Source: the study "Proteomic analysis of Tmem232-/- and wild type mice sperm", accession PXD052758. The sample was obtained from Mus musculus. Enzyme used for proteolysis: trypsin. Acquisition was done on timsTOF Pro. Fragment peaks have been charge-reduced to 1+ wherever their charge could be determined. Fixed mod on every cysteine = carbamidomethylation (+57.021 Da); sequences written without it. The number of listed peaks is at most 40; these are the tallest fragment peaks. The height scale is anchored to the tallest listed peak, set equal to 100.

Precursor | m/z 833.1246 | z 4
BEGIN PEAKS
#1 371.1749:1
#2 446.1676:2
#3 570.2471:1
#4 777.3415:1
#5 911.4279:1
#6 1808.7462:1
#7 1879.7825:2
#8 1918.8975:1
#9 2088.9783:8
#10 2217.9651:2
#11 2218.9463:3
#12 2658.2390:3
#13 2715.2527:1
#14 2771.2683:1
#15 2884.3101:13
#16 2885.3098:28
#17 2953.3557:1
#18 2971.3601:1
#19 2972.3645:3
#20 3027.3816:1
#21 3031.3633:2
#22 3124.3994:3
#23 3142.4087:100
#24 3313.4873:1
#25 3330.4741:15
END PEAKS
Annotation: no ion series assigned
Candidate peptides: unassigned
Measured neutral mass: 3328.469 Da